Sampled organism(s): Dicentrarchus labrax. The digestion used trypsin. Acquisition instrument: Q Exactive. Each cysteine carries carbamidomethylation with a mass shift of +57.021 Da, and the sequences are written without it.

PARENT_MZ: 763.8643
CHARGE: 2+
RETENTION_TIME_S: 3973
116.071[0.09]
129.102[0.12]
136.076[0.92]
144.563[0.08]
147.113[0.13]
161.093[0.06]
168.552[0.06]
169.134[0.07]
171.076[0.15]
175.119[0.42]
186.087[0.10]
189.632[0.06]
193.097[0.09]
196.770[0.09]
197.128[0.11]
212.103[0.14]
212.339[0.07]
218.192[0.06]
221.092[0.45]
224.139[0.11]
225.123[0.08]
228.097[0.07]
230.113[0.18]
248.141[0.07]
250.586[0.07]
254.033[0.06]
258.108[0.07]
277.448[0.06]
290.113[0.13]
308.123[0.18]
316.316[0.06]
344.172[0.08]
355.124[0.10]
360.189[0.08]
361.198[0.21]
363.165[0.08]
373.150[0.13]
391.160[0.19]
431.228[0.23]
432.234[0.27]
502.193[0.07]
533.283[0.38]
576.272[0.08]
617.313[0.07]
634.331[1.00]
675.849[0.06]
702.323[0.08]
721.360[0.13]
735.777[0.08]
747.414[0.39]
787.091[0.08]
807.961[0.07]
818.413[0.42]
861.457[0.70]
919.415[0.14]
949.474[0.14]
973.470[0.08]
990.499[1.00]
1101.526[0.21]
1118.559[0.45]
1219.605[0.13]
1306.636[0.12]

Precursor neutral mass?
The neutral mass is 1525.714 Da, from (m/z − 1.00728) × 2.

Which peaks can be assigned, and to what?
[(175.119, "y1"), (361.198, "y2"), (432.234, "y3"), (533.283, "y4"), (634.331, "y5"), (747.414, "y6"), (861.457, "y7"), (431.228, "y7++"), (990.499, "y8"), (1118.559, "y9"), (1219.605, "y10"), (1306.636, "y11"), (221.092, "b2"), (308.123, "b3"), (344.172, "y2-NH3"), (973.470, "y8-NH3"), (1101.526, "y9-NH3"), (290.113, "b3-H2O"), (391.160, "b4-H2O"), (193.097, "a2"), (212.103, "internal-TQ-H2O"), (230.113, "internal-TQ"), (258.108, "internal-QE"), (136.076, "Imm-Y")]

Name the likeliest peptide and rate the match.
{"YGSTQENLTTAWR": "99%"}

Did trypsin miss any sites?
Missed cleavages: none.

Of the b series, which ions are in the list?
b2 and b3.